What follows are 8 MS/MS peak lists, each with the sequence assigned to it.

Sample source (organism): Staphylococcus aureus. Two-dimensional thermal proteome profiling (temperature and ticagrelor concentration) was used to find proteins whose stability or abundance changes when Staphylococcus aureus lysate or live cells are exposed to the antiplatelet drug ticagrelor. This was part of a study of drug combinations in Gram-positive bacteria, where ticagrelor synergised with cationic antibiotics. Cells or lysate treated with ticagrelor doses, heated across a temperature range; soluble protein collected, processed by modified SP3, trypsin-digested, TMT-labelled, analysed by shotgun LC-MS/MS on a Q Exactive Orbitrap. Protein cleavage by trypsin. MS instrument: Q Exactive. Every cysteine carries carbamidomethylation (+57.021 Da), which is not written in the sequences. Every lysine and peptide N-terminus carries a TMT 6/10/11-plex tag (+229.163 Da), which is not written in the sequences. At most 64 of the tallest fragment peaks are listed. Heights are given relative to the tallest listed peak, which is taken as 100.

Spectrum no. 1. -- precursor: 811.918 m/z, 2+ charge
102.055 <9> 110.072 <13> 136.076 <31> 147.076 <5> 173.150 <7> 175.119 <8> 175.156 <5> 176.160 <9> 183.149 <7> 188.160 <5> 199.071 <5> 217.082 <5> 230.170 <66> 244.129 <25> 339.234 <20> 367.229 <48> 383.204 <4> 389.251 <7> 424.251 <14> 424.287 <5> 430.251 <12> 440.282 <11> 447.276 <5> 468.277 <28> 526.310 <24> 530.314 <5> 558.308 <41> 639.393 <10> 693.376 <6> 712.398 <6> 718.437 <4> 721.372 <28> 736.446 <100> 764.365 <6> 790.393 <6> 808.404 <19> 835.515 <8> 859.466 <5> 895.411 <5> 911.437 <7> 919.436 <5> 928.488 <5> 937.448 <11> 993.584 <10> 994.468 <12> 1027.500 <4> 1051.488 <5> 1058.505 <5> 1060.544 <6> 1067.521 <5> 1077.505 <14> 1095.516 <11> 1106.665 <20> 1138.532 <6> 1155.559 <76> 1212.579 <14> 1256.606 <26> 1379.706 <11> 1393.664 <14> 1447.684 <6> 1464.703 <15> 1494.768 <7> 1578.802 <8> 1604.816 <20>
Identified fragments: 110.072 -> Imm-H, 136.076 -> Imm-Y, 147.076 -> y1, 230.170 -> tag ion, 244.129 -> y2, 339.234 -> a1, 367.229 -> b1, 383.204 -> y3-NH3, 440.282 -> a2, 468.277 -> b2, 712.398 -> b4, 764.365 -> y6, 859.466 -> b5, 911.437 -> y7, 928.488 -> b6-H2O, 1058.505 -> y8, 1060.544 -> b7, 1138.532 -> y9-NH3, 1155.559 -> y9, 1256.606 -> y10, 1379.706 -> b9
Possible peptides:
* HTPFFSNYRPQ, 99%
Modifications: only the fixed ones | Calculated monoisotopic mass: 1621.8204 Da | Taxon: Staphylococcus aureus

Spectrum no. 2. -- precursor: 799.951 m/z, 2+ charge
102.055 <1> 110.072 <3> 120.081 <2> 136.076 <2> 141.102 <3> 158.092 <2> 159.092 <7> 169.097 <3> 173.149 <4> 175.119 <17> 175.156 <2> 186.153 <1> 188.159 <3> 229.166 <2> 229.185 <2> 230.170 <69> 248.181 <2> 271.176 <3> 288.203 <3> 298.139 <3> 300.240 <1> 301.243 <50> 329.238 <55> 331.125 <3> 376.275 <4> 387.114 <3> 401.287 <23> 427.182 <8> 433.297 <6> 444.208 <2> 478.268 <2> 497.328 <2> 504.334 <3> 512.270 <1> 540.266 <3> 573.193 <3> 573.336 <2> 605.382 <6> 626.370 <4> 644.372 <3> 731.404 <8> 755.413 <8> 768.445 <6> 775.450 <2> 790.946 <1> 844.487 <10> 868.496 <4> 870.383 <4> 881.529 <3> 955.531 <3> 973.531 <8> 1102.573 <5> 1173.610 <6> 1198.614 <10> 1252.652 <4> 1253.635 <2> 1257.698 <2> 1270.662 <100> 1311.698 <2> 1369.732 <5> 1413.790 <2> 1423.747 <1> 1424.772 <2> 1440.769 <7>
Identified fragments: 102.055 -> Imm-E, 141.102 -> internal PA-CO, 158.092 -> y1-NH3, 169.097 -> internal PA, 175.119 -> y1, 230.170 -> tag ion, 271.176 -> y2-NH3, 288.203 -> y2, 298.139 -> internal PAE, 301.243 -> a1, 329.238 -> b1, 331.125 -> internal SAGD, 401.287 -> y3, 427.182 -> internal PAEE, 478.268 -> y9-H2O 2+, 497.328 -> b3, 540.266 -> internal PAEEI, 573.336 -> y5, 626.370 -> b4, 644.372 -> y6, 731.404 -> y7, 755.413 -> b5, 790.946 -> precursor-H2O 2+, 844.487 -> y8, 868.496 -> b6, 955.531 -> b7, 973.531 -> y9, 1102.573 -> y10, 1173.610 -> y11, 1198.614 -> b10, 1252.652 -> y12-H2O, 1253.635 -> y12-NH3, 1270.662 -> y12, 1311.698 -> b11, 1424.772 -> b12
Possible peptides:
* VPAEEISAGDIIR, 99%
Modifications: only the fixed ones | Calculated monoisotopic mass: 1597.8878 Da | Taxon: Staphylococcus aureus

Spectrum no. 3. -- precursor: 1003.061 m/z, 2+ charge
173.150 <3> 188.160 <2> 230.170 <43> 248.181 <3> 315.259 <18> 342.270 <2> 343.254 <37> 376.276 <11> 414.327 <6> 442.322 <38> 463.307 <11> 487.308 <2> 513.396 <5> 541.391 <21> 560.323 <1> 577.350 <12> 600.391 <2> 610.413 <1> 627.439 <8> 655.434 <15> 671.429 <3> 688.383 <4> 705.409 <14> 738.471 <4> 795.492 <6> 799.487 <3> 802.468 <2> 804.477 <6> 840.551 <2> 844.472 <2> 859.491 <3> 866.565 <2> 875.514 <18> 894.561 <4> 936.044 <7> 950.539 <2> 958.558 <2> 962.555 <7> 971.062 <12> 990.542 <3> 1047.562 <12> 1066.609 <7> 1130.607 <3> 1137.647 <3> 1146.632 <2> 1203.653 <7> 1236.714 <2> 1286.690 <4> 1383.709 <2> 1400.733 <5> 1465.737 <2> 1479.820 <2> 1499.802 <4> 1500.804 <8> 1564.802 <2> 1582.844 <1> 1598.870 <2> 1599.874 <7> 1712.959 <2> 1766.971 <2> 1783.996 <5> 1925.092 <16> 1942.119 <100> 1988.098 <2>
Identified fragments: 230.170 -> tag ion, 315.259 -> a1, 343.254 -> b1, 376.276 -> y1, 414.327 -> a2, 442.322 -> b2, 463.307 -> y2, 513.396 -> a3, 541.391 -> b3, 560.323 -> y3-NH3, 577.350 -> y3, 627.439 -> a4, 655.434 -> b4, 688.383 -> y4-NH3, 705.409 -> y4, 738.471 -> b5-CH4SO, 795.492 -> b6-CH4SO, 802.468 -> b5, 804.477 -> y5, 859.491 -> b6, 875.514 -> y6, 894.561 -> b7-CH4SO, 958.558 -> b7, 971.062 -> precursor-CH4SO 2+, 990.542 -> y7, 1047.562 -> y8, 1066.609 -> b9-CH4SO, 1130.607 -> b9, 1137.647 -> b10-CH4SO, 1146.632 -> y9, 1203.653 -> y10, 1236.714 -> b11-CH4SO, 1286.690 -> y11-CH4SO, 1400.733 -> y12-CH4SO, 1499.802 -> y13-CH4SO, 1598.870 -> y14-CH4SO
Possible peptides:
* IVVNM(ox)GVGDAVQNSK, 99%
Modifications: oxidation on M5 | Calculated monoisotopic mass: 2004.1080 Da | Taxon: Staphylococcus aureus

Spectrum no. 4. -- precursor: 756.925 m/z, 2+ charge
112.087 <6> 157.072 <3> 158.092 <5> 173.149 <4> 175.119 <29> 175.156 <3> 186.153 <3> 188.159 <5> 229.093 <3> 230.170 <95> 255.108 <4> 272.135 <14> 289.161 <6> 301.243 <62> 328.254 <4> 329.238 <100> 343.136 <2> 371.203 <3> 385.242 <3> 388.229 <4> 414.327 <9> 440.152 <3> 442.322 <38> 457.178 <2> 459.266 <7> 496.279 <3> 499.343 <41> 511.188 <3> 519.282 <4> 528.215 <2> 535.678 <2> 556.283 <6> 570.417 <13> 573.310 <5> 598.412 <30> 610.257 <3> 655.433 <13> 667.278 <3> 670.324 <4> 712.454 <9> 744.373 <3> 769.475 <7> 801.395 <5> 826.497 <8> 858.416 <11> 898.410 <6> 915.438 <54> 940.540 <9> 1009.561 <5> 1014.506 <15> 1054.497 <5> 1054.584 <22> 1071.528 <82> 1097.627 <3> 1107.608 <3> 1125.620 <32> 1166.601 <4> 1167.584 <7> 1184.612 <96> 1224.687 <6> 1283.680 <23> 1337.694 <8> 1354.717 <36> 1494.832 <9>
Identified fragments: 112.087 -> Imm-R-NH3, 158.092 -> y1-NH3, 175.119 -> y1, 229.093 -> internal NN, 230.170 -> tag ion, 272.135 -> y2-NH3, 289.161 -> y2, 301.243 -> a1, 329.238 -> b1, 343.136 -> internal GGNN, 371.203 -> y3-NH3, 388.229 -> y3, 414.327 -> a2, 442.322 -> b2, 459.266 -> y4, 499.343 -> b3, 556.283 -> y5-NH3, 570.417 -> a4, 573.310 -> y5, 598.412 -> b4, 655.433 -> b5, 670.324 -> y6-NH3, 712.454 -> b6, 744.373 -> y7, 769.475 -> b7, 801.395 -> y8, 826.497 -> b8, 858.416 -> y9, 898.410 -> y10-NH3, 915.438 -> y10, 940.540 -> b9, 1014.506 -> y11, 1054.497 -> y12-NH3, 1054.584 -> b10, 1071.528 -> y12, 1097.627 -> a11, 1107.608 -> b11-H2O, 1125.620 -> b11, 1167.584 -> y13-NH3, 1184.612 -> y13, 1224.687 -> b12
Possible peptides:
* VIGVGGGGNNAVNR, 99%
Modifications: only the fixed ones | Calculated monoisotopic mass: 1511.8371 Da

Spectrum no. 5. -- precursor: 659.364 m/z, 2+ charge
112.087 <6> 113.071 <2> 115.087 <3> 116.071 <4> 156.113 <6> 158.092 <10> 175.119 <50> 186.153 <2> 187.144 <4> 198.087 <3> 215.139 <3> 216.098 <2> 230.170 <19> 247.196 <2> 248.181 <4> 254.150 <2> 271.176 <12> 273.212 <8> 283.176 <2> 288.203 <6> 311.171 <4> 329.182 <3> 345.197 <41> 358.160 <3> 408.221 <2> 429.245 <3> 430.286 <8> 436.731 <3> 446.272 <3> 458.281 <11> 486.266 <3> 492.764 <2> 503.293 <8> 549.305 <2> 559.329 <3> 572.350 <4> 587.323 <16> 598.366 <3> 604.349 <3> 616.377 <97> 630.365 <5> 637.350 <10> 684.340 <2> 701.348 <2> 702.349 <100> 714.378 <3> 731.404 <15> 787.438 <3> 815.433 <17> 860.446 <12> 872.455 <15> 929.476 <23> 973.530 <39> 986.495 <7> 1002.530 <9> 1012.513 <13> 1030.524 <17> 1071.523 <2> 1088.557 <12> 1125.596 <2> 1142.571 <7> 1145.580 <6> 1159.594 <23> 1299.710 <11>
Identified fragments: 112.087 -> Imm-R-NH3, 158.092 -> y1-NH3, 175.119 -> y1, 187.144 -> internal TL-CO, 198.087 -> internal GGT-H2O, 215.139 -> internal TL, 216.098 -> internal GGT, 230.170 -> tag ion, 271.176 -> y2-NH3, 288.203 -> y2, 329.182 -> internal LGGT, 345.197 -> b1, 358.160 -> internal IED, 429.245 -> y4-NH3, 430.286 -> a2, 446.272 -> y4, 458.281 -> b2, 486.266 -> y5-NH3, 503.293 -> y5, 559.329 -> a3, 587.323 -> b3, 598.366 -> y6-H2O, 616.377 -> y6, 684.340 -> b4-H2O, 702.349 -> b4, 714.378 -> y7-NH3, 731.404 -> y7, 787.438 -> a5, 815.433 -> b5, 860.446 -> y8, 872.455 -> b6, 929.476 -> b7, 973.530 -> y9, 1002.530 -> a8, 1012.513 -> b8-H2O, 1030.524 -> b8, 1125.596 -> b9-H2O
Possible peptides:
* DIEDLGGTLR, 99%
Modifications: only the fixed ones | Calculated monoisotopic mass: 1316.7139 Da | Taxon: Staphylococcus aureus

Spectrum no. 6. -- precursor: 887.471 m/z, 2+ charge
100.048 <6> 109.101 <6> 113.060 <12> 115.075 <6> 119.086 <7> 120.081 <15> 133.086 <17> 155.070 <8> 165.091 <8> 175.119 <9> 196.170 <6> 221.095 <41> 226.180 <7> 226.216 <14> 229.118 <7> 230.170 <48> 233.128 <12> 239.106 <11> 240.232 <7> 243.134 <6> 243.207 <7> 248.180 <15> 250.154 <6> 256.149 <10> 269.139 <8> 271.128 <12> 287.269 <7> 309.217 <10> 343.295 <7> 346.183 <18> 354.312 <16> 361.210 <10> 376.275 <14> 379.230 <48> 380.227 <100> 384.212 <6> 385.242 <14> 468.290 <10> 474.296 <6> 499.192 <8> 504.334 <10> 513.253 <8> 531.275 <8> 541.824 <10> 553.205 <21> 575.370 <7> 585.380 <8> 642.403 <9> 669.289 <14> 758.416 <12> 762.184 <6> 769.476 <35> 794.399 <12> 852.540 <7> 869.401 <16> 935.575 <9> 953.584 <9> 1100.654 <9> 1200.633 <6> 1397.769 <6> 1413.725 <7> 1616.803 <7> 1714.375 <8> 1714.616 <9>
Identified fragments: 175.119 -> y1, 230.170 -> tag ion, 346.183 -> y3, 361.210 -> b1, 474.296 -> b2, 758.416 -> y7, 1413.725 -> y13
Possible peptides:
* MLQEAVDALIDNGR, 90%
Modifications: only the fixed ones | Calculated monoisotopic mass: 1772.9294 Da

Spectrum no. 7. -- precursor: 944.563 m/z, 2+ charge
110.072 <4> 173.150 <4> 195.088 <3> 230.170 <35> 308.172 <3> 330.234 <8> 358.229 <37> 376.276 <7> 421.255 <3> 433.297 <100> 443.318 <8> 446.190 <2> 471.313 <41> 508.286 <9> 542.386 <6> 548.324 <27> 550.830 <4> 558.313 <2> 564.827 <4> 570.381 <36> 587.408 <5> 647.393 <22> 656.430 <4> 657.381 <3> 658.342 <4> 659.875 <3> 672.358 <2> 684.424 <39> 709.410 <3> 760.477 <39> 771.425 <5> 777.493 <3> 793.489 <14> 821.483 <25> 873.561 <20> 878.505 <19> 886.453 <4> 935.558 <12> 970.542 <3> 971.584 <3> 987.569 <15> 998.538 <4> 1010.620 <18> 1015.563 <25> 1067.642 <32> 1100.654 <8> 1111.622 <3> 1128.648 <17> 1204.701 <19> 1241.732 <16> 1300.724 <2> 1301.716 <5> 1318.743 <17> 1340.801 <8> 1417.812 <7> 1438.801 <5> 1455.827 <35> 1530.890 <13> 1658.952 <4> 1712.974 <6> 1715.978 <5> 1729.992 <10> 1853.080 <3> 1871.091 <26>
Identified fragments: 110.072 -> Imm-H, 195.088 -> internal HG, 230.170 -> tag ion, 308.172 -> internal GHI, 330.234 -> a1, 358.229 -> b1, 376.276 -> y1, 421.255 -> internal GHIL, 433.297 -> y2, 443.318 -> a2, 446.190 -> internal NHGH, 471.313 -> b2, 508.286 -> b7 2+, 542.386 -> a3, 548.324 -> y3, 564.827 -> b8 2+, 570.381 -> b3, 647.393 -> y4, 656.430 -> a4, 659.875 -> y10 2+, 684.424 -> b4, 709.410 -> y11 2+, 760.477 -> y5, 793.489 -> a5, 821.483 -> b5, 873.561 -> y6, 878.505 -> b6, 935.558 -> precursor-H2O 2+, 987.569 -> a7, 998.538 -> b7-NH3, 1010.620 -> y7, 1015.563 -> b7, 1067.642 -> y8, 1100.654 -> a8, 1111.622 -> b8-NH3, 1128.648 -> b8, 1204.701 -> y9, 1241.732 -> b9, 1300.724 -> y10-H2O, 1301.716 -> y10-NH3, 1318.743 -> y10, 1340.801 -> b10, 1417.812 -> y11, 1438.801 -> b11-NH3, 1455.827 -> b11, 1530.890 -> y12
Possible peptides:
* QLVNHGHILVDGK, 99%
Modifications: only the fixed ones | Calculated monoisotopic mass: 1887.1096 Da | Taxon: Staphylococcus aureus

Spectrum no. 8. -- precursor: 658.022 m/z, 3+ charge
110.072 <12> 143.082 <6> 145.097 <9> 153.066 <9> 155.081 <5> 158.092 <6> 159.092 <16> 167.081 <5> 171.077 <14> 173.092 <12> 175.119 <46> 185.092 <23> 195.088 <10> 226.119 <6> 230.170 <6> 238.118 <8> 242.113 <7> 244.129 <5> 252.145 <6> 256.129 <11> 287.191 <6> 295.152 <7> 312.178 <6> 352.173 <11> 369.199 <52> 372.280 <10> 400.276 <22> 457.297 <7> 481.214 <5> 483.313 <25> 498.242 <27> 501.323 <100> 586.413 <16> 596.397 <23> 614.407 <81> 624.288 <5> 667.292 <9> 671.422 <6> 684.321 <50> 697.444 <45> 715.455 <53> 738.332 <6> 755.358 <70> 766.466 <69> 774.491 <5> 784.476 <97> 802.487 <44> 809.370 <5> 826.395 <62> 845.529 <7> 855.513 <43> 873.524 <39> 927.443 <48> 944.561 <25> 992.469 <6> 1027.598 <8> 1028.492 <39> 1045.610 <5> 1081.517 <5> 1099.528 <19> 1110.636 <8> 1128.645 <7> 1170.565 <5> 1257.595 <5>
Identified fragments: 110.072 -> Imm-H, 143.082 -> internal AA, 145.097 -> internal AT-CO, 155.081 -> internal AT-H2O, 158.092 -> y1-NH3, 159.092 -> Imm-W, 173.092 -> internal AT, 175.119 -> y1, 195.088 -> internal GH, 226.119 -> internal AAT-H2O, 230.170 -> tag ion, 244.129 -> internal AAT, 287.191 -> b1, 295.152 -> y2-NH3, 312.178 -> y2, 352.173 -> y3-NH3, 369.199 -> y3, 372.280 -> a2, 400.276 -> b2, 481.214 -> y4-NH3, 483.313 -> b3-H2O, 498.242 -> y4, 501.323 -> b3, 586.413 -> a4, 596.397 -> b4-H2O, 614.407 -> b4, 667.292 -> y5-NH3, 684.321 -> y5, 697.444 -> b5-H2O, 715.455 -> b5, 738.332 -> y6-NH3, 755.358 -> y6, 774.491 -> a6, 784.476 -> b6-H2O, 802.487 -> b6, 809.370 -> y7-NH3, 826.395 -> y7, 845.529 -> a7, 855.513 -> b7-H2O, 873.524 -> b7, 927.443 -> y8, 944.561 -> b8, 1027.598 -> b9-H2O, 1028.492 -> y9, 1045.610 -> b9, 1081.517 -> y10-H2O, 1099.528 -> y10, 1128.645 -> b10-H2O, 1170.565 -> y11, 1257.595 -> y12
Possible peptides:
* GITITSAATTAAWEGHR, 99%
Modifications: only the fixed ones | Calculated monoisotopic mass: 1971.0377 Da